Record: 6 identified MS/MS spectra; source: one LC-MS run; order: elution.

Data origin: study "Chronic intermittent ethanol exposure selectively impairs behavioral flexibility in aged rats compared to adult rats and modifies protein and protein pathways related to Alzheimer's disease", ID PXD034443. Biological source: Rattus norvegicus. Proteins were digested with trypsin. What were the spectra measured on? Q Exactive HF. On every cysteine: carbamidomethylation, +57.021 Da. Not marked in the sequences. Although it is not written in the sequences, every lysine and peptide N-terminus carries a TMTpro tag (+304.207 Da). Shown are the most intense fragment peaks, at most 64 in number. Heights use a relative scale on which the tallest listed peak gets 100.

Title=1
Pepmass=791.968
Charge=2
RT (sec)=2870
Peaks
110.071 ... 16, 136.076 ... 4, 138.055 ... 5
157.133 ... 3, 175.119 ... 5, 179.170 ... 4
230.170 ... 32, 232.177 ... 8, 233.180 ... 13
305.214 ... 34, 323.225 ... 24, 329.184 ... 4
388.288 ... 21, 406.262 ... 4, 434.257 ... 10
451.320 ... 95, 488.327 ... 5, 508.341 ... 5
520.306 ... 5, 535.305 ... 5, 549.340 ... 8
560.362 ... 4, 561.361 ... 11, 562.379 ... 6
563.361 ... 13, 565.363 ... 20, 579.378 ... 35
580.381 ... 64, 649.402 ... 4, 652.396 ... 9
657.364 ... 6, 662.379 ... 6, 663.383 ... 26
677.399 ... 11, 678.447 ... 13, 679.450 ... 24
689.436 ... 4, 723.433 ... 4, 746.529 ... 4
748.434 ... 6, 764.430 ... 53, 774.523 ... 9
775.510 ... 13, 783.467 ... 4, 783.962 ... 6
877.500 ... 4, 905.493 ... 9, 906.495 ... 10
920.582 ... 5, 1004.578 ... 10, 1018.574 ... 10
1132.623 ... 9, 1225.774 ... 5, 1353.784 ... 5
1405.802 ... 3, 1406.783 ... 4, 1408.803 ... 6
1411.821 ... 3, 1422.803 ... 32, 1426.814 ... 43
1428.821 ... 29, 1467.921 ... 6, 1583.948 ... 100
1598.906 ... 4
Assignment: ETQEIINK - 98%
Mods: only the fixed ones | Explained intensity: 24%
Ion assignments: y1 = 451.32 | y2 = 565.36 | y3 = 678.45 | y5 = 920.58 | b1 = 434.26 | b2 = 535.31 | b5 = 905.49 | b6 = 1018.57 | b7 = 1132.62 | a1 = 406.26 | a5 = 877.50 | whole tag = 305.21 | b5 isotope = 906.50

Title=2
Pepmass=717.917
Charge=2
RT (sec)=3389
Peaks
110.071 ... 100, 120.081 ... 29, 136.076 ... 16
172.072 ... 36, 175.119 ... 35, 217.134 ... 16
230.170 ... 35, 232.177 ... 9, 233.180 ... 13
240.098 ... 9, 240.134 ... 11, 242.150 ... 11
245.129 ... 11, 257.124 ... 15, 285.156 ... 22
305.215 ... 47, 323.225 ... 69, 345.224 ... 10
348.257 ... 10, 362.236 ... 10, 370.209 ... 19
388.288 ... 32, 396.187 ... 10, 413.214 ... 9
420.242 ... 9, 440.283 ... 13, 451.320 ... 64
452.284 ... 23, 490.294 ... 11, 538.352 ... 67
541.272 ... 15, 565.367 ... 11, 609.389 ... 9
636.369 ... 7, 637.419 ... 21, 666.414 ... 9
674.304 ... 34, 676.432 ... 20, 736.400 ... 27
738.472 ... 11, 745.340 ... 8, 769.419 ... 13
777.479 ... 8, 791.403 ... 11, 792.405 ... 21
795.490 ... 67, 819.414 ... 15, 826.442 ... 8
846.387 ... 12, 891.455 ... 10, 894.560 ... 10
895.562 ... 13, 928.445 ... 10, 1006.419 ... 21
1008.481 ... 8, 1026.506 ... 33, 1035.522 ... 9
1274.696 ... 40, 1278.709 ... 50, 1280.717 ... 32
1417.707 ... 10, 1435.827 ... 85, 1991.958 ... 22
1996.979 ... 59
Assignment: FLTCGTK - 90%
Mods: only the fixed ones | Explained intensity: 14%
Ion assignments: y1 = 451.32 | y3 = 609.39 | y4 = 769.42 | b1 = 452.28 | b2 = 565.37 | b3 = 666.41 | b4 = 826.44 | Imm-F = 120.08 | whole tag = 305.22

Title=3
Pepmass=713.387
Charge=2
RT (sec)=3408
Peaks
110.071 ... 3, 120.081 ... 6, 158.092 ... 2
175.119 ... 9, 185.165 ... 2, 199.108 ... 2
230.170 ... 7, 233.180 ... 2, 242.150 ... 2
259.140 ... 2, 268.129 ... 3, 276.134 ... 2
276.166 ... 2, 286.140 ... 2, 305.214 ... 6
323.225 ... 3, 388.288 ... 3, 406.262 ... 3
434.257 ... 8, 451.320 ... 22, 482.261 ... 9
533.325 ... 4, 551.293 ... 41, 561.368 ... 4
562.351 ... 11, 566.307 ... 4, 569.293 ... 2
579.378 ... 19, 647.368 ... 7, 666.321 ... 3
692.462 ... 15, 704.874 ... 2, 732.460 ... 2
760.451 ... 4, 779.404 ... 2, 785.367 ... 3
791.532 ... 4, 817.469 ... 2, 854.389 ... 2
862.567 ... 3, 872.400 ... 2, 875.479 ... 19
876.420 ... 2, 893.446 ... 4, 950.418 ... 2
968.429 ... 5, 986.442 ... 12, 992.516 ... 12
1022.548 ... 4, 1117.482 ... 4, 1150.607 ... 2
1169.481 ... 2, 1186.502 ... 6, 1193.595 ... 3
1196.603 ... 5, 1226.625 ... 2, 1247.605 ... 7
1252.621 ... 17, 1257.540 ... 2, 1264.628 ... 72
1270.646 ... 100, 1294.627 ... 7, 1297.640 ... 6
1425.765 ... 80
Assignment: EVNIDFQTR - 99%
Mods: only the fixed ones | Explained intensity: 37%
Ion assignments: y1 = 175.12 | y2 = 276.17 | y4 = 551.29 | y5 = 666.32 | y6 = 779.40 | y7 = 893.45 | y8 = 992.52 | b1 = 434.26 | b2 = 533.33 | b3 = 647.37 | b4 = 760.45 | b5 = 875.48 | b6 = 1022.55 | b7 = 1150.61 | y1-NH3 = 158.09 | y2-NH3 = 259.14 | y7-NH3 = 876.42 | a1 = 406.26 | a4 = 732.46 | precursor-NH3++ = 704.87 | precursor = 1425.77 | Imm-F = 120.08 | whole tag = 305.21

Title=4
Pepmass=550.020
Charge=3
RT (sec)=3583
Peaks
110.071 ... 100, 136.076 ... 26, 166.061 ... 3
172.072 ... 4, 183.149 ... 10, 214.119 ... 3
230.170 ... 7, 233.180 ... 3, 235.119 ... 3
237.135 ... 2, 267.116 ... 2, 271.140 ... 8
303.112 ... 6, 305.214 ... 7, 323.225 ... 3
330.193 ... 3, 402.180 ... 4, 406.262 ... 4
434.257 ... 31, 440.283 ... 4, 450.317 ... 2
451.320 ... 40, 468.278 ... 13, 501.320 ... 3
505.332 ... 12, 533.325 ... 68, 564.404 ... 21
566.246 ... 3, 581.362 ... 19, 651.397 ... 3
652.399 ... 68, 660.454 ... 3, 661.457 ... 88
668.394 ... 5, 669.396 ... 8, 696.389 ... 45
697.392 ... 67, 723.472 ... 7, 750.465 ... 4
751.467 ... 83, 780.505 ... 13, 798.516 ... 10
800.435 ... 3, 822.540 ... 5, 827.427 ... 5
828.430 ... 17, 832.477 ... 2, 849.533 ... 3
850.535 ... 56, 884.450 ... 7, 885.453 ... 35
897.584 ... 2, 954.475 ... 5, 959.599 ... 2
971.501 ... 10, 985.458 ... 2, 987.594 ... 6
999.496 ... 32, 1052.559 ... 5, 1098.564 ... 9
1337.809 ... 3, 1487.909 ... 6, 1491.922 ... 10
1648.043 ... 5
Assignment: YLAVVHPIK - 99%
Mods: only the fixed ones | Explained intensity: 55%
Ion assignments: y1 = 451.32 | y2 = 564.40 | y3 = 661.46 | y4 = 798.52 | y5 = 897.58 | b1 = 468.28 | b2 = 581.36 | b3 = 652.40 | b4 = 751.47 | b5 = 850.54 | b6 = 987.59 | y4-H2O = 780.51 | a1 = 440.28 | a4 = 723.47 | a5 = 822.54 | a6 = 959.60 | precursor = 1648.04 | HP internal = 235.12 | VH internal = 237.14 | Imm-H = 110.07 | Imm-Y = 136.08 | whole tag = 305.21

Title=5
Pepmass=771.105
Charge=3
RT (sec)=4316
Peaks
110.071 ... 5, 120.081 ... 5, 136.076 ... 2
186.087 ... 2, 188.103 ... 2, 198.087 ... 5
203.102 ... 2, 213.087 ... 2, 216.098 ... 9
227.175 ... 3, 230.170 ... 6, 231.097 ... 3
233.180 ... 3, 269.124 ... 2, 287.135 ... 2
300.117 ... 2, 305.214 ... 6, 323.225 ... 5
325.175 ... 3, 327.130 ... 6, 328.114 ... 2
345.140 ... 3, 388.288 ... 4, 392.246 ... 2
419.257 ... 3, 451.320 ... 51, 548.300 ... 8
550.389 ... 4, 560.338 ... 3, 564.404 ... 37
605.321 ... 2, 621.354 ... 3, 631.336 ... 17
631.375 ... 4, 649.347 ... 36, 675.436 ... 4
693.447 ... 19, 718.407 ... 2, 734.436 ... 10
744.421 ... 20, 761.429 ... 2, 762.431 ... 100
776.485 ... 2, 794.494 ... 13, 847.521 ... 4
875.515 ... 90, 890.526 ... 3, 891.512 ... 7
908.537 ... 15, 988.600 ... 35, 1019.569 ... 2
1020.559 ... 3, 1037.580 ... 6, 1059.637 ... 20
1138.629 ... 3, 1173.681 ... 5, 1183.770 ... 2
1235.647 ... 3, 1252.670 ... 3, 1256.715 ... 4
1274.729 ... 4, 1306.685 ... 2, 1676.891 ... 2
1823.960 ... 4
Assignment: NETIILANTENTELK - 99%
Mods: only the fixed ones | Explained intensity: 90%
Ion assignments: y1 = 451.32 | y2 = 564.40 | y3 = 693.45 | y4 = 794.49 | y5 = 908.54 | y6 = 1037.58 | y7 = 1138.63 | y8 = 1252.67 | b1 = 419.26 | b2 = 548.30 | b3 = 649.35 | b4 = 762.43 | b5 = 875.52 | b6 = 988.60 | b7 = 1059.64 | b8 = 1173.68 | b9 = 1274.73 | y3-H2O = 675.44 | y4-H2O = 776.49 | y5-H2O = 890.53 | y5-NH3 = 891.51 | y6-H2O = 1019.57 | y6-NH3 = 1020.56 | y8-NH3 = 1235.65 | y9-NH3 = 1306.69 | b3-H2O = 631.34 | b4-H2O = 744.42 | b9-H2O = 1256.72 | a3 = 621.35 | a4 = 734.44 | a5 = 847.52 | AN internal = 186.09 | NT-CO internal = 188.10 | NT-H2O internal = 198.09 | ET-CO internal = 203.10 | ET-H2O internal = 213.09 | NT internal = 216.10 | II internal = 227.18 | ET internal = 231.10 | ANT-H2O internal = 269.12 | ANT internal = 287.14 | NTE-H2O internal = 327.13 | NTE internal = 345.14 | whole tag = 305.21

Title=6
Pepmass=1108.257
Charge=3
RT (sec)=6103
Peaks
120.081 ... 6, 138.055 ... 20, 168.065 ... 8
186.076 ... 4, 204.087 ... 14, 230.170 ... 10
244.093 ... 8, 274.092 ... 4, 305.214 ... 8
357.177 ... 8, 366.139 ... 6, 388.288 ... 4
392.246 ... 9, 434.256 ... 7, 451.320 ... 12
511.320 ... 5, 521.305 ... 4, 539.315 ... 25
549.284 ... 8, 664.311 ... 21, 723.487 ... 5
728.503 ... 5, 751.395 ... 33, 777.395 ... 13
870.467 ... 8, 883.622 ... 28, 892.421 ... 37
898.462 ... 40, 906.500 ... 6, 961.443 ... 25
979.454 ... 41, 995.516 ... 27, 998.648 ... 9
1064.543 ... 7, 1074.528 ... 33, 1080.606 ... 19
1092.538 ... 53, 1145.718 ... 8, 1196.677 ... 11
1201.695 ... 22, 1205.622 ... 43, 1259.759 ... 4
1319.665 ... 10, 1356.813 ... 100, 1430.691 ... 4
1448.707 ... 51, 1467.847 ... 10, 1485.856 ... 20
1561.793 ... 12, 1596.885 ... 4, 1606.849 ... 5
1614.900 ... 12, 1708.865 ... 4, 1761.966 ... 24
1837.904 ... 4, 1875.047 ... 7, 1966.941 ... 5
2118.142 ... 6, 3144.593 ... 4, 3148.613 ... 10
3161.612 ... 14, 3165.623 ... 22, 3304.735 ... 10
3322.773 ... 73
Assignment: EDDLDSLINEIFEEPNFDKK - 99%
Mods: only the fixed ones | Explained intensity: 61%
Ion assignments: y1 = 451.32 | y2 = 883.62 | y3 = 998.65 | y4 = 1145.72 | y5 = 1259.76 | y6 = 1356.81 | y7 = 1485.86 | y8 = 1614.90 | y9 = 1761.97 | y10 = 1875.05 | y12 = 2118.14 | b1 = 434.26 | b2 = 549.28 | b3 = 664.31 | b4 = 777.40 | b5 = 892.42 | b6 = 979.45 | b7 = 1092.54 | b8 = 1205.62 | b9 = 1319.67 | b10 = 1448.71 | b11 = 1561.79 | b12 = 1708.87 | b13 = 1837.90 | b14 = 1966.94 | y7-H2O = 1467.85 | y8-H2O = 1596.89 | b6-H2O = 961.44 | b7-H2O = 1074.53 | b10-H2O = 1430.69 | a7 = 1064.54 | NE internal = 244.09 | INE internal = 357.18 | PNFDK internal = 906.50 | Imm-F = 120.08 | whole tag = 305.21